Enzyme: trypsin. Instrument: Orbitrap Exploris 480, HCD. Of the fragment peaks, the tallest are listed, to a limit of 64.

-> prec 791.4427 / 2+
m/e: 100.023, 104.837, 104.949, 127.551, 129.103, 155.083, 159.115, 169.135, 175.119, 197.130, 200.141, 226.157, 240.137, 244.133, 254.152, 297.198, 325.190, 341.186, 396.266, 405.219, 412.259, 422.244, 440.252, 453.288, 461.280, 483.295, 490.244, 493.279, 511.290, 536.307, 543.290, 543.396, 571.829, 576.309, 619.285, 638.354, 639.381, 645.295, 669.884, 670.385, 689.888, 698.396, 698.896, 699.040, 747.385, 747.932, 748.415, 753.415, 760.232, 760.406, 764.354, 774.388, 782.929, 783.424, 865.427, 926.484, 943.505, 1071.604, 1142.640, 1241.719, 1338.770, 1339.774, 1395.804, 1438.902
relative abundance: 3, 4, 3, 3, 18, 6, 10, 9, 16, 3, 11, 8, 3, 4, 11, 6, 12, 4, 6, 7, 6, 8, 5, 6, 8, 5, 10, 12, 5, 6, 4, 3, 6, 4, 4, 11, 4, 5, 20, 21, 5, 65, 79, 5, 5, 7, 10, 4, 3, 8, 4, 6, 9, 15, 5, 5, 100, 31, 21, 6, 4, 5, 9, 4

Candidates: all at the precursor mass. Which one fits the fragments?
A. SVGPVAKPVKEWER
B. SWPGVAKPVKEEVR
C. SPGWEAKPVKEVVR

The peptide is SVGPVAKPVKEWER (A). The b and y ions that match come to 19 for A, 2 for B and 2 for C.

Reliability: 0.99
Peak identities:
  943.505 y7
  698.896 y12²⁺ iso1
  698.396 y12²⁺
  1071.604 y8
  670.385 y11²⁺ iso1
  1142.640 y9
  669.884 y11²⁺
  175.119 y1
  783.424 p-NH3²⁺ iso1
  325.190 internal GPVA
  493.279 b6-H2O
  254.152 internal VGP
  200.141 internal AK
  159.115 a2
  490.244 y3
  782.929 p-NH3²⁺
  1395.804 y12
  169.135 internal PV-CO
  226.157 internal KP
  422.244 b5-H2O
  747.932 y13²⁺
  155.083 internal GP
  571.829 y9²⁺
  1241.719 y10
  396.266 internal PVAK
  412.259 a5
  536.307 y8²⁺
  926.484 y7-NH3
  483.295 a6
  747.385 y5
  511.290 b6
  1339.774 y11 iso1
  689.888 y12-NH3²⁺
  440.252 b5
  341.186 b4
  244.133 b3
  1338.770 y11
  639.381 b7
  619.285 y4
  197.130 internal PV